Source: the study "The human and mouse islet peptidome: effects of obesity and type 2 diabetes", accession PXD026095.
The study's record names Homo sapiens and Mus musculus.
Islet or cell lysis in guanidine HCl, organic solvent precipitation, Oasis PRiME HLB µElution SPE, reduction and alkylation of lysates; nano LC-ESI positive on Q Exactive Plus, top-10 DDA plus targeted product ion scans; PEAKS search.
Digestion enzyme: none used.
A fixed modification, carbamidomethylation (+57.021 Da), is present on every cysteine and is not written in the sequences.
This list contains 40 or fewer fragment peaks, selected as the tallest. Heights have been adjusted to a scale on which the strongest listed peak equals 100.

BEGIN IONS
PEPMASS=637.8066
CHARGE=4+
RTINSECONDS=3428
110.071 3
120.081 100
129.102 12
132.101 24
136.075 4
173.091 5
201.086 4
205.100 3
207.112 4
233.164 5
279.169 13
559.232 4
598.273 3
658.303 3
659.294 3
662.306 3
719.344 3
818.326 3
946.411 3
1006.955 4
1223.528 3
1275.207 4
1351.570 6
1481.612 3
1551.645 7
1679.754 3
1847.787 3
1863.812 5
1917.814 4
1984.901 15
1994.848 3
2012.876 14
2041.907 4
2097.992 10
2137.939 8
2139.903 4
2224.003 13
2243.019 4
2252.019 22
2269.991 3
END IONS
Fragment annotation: 120.081: immonium F, 132.101: y1, 136.075: immonium Y, 173.091: a2, 201.086: b2, 279.169: y2, 559.232: b5, 658.303: b6, 818.326: b7, 946.411: b8, 1006.955: b17++, 1223.528: b10, 1351.570: b11, 1551.645: b13, 1679.754: b14, 1847.787: b16-H2O, 1984.901: a17, 1994.848: b17-H2O, 2012.876: b17, 2252.019: b20-H2O, 2269.991: b20
First choice: AEDKDVCKNYQEAKDAFLGSFL
Assignment confidence: near certain, 99%
Mass error: +0.8 ppm | Explained intensity: 72% | Bond coverage: 12 of 21 | Species: Bos taurus